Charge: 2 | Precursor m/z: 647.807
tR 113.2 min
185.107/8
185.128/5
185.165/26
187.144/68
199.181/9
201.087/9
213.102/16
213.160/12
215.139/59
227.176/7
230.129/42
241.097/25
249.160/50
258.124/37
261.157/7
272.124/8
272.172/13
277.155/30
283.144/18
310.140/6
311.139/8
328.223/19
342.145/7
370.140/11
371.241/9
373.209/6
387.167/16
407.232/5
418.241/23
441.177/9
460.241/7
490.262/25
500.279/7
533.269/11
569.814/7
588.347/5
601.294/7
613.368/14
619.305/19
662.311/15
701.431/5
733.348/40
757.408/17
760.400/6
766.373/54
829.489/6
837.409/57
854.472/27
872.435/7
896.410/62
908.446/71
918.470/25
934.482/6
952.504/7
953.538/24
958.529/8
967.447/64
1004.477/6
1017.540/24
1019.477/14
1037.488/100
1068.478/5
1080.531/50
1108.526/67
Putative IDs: {"WAEAAFESLDR": "confident, 99%"}
Modified residues: none
Molecular formula: C58H83N15O19
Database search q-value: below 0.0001
Source protein: Cobyric acid synthase (cobQ, Q8KDV6)
Location: 110-120
Measured neutral mass: 1293.599 Da
Order taken from the database: S8-R11
Annotated peaks:
  490.262 y4
  619.305 y5
  766.373 y6
  837.409 y7
  908.446 y8
  1037.488 y9
  1108.526 y10
  258.124 b2
  387.167 b3
  601.294 y5-H2O
  1019.477 y9-H2O
  230.129 a2
  272.124 internal AEA
Likely also present: TLLAYAEDSVGR, 2+, precursor 647.84. Ions: b2 215.139, b3 328.223, y4 418.241, y5 533.269, y6 662.311, y7 733.348, y8 896.410, y9 967.447, y10 1080.531

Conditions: Sample: Chlorobaculum tepidum TLS. The protease used was trypsin. The method of fragmentation was HCD.